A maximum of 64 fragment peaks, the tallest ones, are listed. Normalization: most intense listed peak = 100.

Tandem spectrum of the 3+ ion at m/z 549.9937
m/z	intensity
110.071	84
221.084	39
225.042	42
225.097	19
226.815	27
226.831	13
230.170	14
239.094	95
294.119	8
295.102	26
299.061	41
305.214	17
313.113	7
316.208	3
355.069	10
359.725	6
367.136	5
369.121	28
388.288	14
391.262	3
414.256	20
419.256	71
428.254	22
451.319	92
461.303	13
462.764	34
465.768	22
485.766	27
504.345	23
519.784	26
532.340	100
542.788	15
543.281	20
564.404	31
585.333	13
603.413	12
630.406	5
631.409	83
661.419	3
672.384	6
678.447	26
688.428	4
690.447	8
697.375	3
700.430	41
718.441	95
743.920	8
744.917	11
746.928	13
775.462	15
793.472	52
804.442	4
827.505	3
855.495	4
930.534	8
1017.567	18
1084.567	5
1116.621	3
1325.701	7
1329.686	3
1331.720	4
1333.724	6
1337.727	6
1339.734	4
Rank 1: [TMTpro]-NLVSHS[Formyl]NIK[TMTpro]
Probability correct: 90%
Modifications: a TMTpro tag on the N-terminus, formylation on S6 and a TMTpro tag on K9; Calculated monoisotopic mass: 1646.9601 Da; Mass error: -0.5 ppm; Explained intensity: 61%; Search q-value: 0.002; Protein's organism: Bdellovibrio bacteriovorus; Measured neutral mass: 1646.959 Da; Stretches of unproven order: none
Interpreted peaks: 110.071: immonium H | 225.097: internal SH | 305.214: intact tag | 367.136: internal HS[Formyl]N | 391.262: a(1) | 419.256: b(1) | 428.254: b(5)^2+ | 451.319: y(1) | 465.768: y(5)^2+ | 485.766: b(6)^2+ | 504.345: a(2) | 532.340: b(2) | 542.788: b(7)^2+ | 564.404: y(2) | 603.413: a(3) | 631.409: b(3) | 661.419: y(3)-17 | 678.447: y(3) | 690.447: a(4) | 700.430: b(4)-18 | 718.441: b(4) | 775.462: y(4)-18 | 793.472: y(4) | 827.505: a(5) | 855.495: b(5) | 930.534: y(5) | 1017.567: y(6) | 1084.567: b(7) | 1116.621: y(7)

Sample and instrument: The digest was prepared with trypsin. Spectra from Orbitrap Fusion Lumos.